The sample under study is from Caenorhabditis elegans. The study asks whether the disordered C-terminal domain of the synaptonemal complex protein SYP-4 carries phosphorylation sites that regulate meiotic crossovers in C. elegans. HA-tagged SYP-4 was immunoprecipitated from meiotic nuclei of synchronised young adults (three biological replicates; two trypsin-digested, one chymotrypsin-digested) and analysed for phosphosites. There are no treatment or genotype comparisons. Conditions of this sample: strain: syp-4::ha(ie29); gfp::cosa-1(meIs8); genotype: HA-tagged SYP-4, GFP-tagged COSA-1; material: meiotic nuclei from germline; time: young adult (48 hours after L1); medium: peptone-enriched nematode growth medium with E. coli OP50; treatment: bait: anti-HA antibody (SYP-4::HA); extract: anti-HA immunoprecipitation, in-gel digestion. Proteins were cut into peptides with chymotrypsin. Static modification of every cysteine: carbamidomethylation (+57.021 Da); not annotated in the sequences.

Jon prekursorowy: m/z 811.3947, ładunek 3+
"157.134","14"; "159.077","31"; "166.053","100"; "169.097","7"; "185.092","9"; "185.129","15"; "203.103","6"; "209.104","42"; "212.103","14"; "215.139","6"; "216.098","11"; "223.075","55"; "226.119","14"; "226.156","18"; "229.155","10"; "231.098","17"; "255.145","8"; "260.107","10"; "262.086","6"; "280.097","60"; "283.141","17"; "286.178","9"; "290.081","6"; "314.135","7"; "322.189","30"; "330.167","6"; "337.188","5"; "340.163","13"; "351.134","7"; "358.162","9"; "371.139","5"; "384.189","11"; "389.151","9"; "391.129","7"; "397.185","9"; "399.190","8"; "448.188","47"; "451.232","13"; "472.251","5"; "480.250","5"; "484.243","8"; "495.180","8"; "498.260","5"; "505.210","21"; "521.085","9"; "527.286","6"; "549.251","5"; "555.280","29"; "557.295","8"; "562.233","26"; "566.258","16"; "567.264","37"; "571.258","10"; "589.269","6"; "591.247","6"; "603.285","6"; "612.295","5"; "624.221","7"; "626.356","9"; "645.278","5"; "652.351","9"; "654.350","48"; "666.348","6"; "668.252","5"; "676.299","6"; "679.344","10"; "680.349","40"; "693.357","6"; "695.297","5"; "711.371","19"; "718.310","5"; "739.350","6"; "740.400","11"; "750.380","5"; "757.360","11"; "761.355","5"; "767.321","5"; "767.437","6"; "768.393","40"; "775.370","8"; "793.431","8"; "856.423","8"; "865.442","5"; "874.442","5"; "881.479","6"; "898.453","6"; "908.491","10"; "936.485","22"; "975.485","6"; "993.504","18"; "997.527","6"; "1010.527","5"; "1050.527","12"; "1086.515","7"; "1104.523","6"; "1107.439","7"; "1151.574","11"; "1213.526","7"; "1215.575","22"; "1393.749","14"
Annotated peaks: y1 166.053, y3 280.097, y2 223.075, internal PKEEAV 654.350, y5 448.188, y2-CH4SO 159.077, internal PKEEA 555.280, y7 562.233, y13 1215.575, y6 505.210, internal GGPA 283.141, b2 185.129, internal GPA 226.119, internal GGP 212.103, a2 157.134, y5-CH4SO 384.189, y13-CH4SO 1151.574, b7-H2O 757.360, y3-CH4SO 216.098, internal ECV 389.151, b3 286.178, b7 775.370, internal PKEE 484.243, b8-H2O 856.423, b10-H2O 1086.515, internal TEC 391.129, y4 351.134, b9 975.485, b10 1104.523, internal VTE 330.167, b6 676.299, y3-H2O 262.086, internal ECV-H2O 371.139, b8 874.442, b5-H2O 498.260
Peptide candidates:
  LATTECVVTEIPKEEAVGGPAGGM(ox) [99%]
Monoisotopic mass: 2431.1611 Da
Error: +0.5 ppm
Cleavages seen: 15 of 23
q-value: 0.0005
Protein: Chaperonin homolog Hsp-60, mitochondrial (hsp-60, P50140)
Protein positions: 531-554
Taxon: Caenorhabditis elegans
Neutral mass: 2431.162 Da
Peptide ends: one end was not made by the enzyme
Order not fixed by the main ion series: L1-A2, T4-C6, P12-V17